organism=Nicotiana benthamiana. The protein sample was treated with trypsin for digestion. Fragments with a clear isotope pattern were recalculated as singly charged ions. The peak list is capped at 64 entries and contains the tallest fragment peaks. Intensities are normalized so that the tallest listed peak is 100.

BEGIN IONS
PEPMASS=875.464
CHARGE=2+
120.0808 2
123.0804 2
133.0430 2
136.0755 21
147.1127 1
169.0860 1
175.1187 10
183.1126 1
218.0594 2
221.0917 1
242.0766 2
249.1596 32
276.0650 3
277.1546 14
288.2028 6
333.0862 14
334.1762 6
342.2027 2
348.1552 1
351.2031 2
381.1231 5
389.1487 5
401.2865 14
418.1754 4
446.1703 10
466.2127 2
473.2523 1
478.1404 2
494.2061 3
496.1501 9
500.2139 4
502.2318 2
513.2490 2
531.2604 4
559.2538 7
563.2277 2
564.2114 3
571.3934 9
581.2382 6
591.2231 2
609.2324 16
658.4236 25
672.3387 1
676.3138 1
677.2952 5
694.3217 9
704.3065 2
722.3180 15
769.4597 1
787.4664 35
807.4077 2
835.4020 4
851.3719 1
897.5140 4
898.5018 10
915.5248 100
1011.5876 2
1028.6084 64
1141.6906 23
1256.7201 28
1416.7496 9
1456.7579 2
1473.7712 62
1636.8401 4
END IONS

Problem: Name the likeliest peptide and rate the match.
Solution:
1) IYGC[+57.0215]DLIQESGILLR (confidence 0.99)

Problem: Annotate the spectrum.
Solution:
  133.0430 immonium C(cam)
  136.0755 immonium Y
  175.1187 y_1
  218.0594 int(GC[+57.0215])
  221.0917 int(YG)
  249.1596 a_2
  276.0650 int(C[+57.0215]D)
  277.1546 b_2
  288.2028 y_2
  333.0862 int(GC[+57.0215]D)
  334.1762 b_3
  342.2027 int(DLI)
  381.1231 int(YGC[+57.0215])
  389.1487 int(C[+57.0215]DL)
  401.2865 y_3
  446.1703 int(GC[+57.0215]DL)
  466.2127 a_4
  494.2061 b_4
  496.1501 int(YGC[+57.0215]D)
  502.2318 int(C[+57.0215]DLI)
  571.3934 y_5
  581.2382 a_5
  591.2231 b_5-18
  609.2324 b_5
  658.4236 y_6
  694.3217 a_6
  704.3065 b_6-18
  722.3180 b_6
  769.4597 y_7-18
  787.4664 y_7
  807.4077 a_7
  835.4020 b_7
  897.5140 y_8-18
  898.5018 y_8-17
  915.5248 y_8
  1011.5876 y_9-17
  1028.6084 y_9
  1141.6906 y_10
  1256.7201 y_11
  1416.7496 y_12
  1456.7579 y_13-17
  1473.7712 y_13
  1636.8401 y_14

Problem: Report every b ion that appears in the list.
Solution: b2, b3, b4, b5, b6 and b7.

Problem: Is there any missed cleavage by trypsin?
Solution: None were missed.

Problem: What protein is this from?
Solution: Cyclin-L1-1 (LOC104235165, A0A1U7XJN7, Nicotiana sylvestris), residues 36 to 50 (shared; other genes: 2).